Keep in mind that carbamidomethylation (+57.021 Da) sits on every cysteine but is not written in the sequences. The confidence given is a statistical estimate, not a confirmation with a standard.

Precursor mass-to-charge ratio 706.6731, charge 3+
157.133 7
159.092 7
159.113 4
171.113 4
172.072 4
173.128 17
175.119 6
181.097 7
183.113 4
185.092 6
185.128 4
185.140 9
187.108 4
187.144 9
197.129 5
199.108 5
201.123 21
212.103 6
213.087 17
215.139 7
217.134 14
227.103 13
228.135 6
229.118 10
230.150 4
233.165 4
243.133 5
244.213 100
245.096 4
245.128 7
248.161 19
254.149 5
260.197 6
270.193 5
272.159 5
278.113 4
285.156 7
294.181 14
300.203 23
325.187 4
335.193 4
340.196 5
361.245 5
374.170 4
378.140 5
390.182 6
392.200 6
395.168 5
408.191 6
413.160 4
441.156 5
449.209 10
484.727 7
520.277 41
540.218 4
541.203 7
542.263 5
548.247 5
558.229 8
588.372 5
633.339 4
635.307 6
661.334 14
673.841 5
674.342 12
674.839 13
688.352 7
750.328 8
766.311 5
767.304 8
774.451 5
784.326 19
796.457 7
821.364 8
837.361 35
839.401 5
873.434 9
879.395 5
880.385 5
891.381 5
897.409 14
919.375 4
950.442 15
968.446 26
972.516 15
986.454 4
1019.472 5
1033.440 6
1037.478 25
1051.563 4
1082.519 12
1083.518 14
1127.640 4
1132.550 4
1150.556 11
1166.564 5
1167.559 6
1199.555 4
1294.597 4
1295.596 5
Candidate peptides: {"QHEYPELALSISDDPEFK": 0.99}
Modifications: none
Molecular formula: C95H140N22O33
Error: +1.0 ppm
Protein match: Coatomer subunit beta' (EHI_004590, A0A8U0WQ02)
Neutral mass: 2116.997 Da
Interpreted peaks: int. ALS-H2O at 254.149, int. ALS at 272.159, y2 at 294.181, int. PEF at 374.170, b3-NH3 at 378.140, b3 at 395.168, b7 2+ at 449.209, b8 2+ at 484.727, y4 at 520.277, b4-H2O at 540.218, b4-NH3 at 541.203, b4 at 558.229, y5 at 635.307, y6 at 750.328, b6-H2O at 766.311, b6-NH3 at 767.304, b6 at 784.326, y7 at 837.361, b7-H2O at 879.395, b7-NH3 at 880.385, b7 at 897.409, y8 at 950.442, b8 at 968.446, b17 2+ at 986.454, y9-H2O at 1019.472, y9 at 1037.478, y10-H2O at 1132.550, y10 at 1150.556

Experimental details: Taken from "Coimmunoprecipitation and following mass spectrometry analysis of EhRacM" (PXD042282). The material is from Entamoeba histolytica HM-1:IMSS. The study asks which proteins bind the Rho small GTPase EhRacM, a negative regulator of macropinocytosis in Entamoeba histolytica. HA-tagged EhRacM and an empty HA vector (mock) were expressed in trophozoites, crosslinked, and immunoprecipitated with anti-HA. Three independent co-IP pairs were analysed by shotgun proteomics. Experimental condition: strain: HM-1:IMSS; material: trophozoites; genotype: empty vector (pEhEx-HA mock); treatment: DSP crosslinking; medium: BIS medium; extract: anti-HA co-immunoprecipitation eluate. Digestion was done with trypsin. Acquisition was done on Orbitrap Fusion Lumos.